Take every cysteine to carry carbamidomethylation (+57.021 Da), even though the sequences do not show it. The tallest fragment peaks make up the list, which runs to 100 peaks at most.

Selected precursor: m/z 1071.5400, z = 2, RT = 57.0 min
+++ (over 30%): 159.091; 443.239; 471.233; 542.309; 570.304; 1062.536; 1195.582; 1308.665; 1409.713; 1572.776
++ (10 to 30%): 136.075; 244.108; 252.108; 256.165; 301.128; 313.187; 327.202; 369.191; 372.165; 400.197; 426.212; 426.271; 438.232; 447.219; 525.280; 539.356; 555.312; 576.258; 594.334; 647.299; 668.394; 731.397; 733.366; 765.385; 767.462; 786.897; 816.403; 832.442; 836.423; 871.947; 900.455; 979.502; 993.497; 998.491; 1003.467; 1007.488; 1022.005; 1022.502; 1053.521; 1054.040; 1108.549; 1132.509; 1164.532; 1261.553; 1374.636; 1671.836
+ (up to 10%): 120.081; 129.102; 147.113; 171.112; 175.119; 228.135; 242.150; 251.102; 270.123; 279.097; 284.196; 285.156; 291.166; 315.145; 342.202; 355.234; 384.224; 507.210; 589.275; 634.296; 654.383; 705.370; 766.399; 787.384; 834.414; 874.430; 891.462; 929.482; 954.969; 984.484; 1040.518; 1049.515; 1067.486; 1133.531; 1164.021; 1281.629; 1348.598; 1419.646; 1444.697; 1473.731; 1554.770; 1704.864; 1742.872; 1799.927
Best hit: VGWGAVYTLSEFTHRFGSK - 99%
Chemical formula: C100H144N26O27; Monoisotopic mass: 2141.0694 Da; Matched intensity: 67%; Bonds covered: 18 of 18; Protein match: Protein N-terminal glutamine amidohydrolase (NTAQ1, Q96HA8); Residues: 185-203; Organism: Homo sapiens; Measured neutral mass: 2141.065 Da
Ion assignments:
immonium F	120.081
a2+	129.102
immonium Y	136.075
y1+	147.113
immonium W	159.091
internal AV	171.112
internal GAV	228.135
internal GW	244.108
y3+	291.166
internal GWG	301.128
internal WGA	315.145
internal GWGA	372.165
b4+	400.197
y4+	438.232
a5+	443.239
b5+	471.233
a6+	542.309
b6+	570.304
y5+	594.334
y12++	705.370
y6+	731.397
b7+	733.366
y13++	786.897
b8-H2O+	816.403
y7+	832.442
b8+	834.414
y14++	836.423
y15++	871.947
y16-H2O++	891.462
y16++	900.455
b9-H2O+	929.482
b17++	954.969
y8+	979.502
y17-H2O++	984.484
y17++	993.497
b18++	998.491
y18++	1022.005
y18++ M+1	1022.502
precursor-H2O++	1062.536
y9+	1108.549
y10+	1195.582
y11+	1308.665
y12+	1409.713
y13-H2O+	1554.770
y13+	1572.776
y14+	1671.836
b15+	1704.864
y15+	1742.872
y16+	1799.927

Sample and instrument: Material from Homo sapiens was analysed. The enzyme used for digestion was trypsin. How were the ions fragmented? By HCD.